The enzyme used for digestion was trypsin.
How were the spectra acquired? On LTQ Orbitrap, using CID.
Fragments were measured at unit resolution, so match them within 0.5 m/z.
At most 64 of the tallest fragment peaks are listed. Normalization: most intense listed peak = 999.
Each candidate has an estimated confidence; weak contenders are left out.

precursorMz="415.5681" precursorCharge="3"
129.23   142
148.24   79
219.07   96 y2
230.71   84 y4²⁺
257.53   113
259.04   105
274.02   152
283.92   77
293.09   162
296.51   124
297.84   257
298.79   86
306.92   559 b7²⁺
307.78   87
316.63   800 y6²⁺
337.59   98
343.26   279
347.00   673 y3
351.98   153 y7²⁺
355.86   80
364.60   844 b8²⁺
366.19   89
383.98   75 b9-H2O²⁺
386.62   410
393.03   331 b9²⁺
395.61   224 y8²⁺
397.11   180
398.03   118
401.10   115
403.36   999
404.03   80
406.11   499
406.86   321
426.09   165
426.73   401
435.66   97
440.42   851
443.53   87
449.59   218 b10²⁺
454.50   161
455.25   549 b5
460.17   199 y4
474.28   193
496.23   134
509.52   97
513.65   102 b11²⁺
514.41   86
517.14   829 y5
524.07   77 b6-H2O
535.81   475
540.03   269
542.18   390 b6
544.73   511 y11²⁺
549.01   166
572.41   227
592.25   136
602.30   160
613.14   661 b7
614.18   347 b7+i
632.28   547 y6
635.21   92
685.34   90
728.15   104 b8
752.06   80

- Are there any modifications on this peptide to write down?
  No, there is none to report.

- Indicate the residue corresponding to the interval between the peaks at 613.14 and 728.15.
  Here the gap is 115.01, a match for aspartate (D) with its residue mass of 115.03.

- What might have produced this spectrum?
  GVKAVSADGLKAE [0.99]

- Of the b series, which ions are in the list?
  b5, b6, b7, b8, b9, b10 and b11.

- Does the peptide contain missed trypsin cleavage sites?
  2 missed: after K3 and K11.

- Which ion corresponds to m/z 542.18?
  Assignment for m/z 542.18: b6, i.e. the first 6 residues (GVKAVS), charge 1+.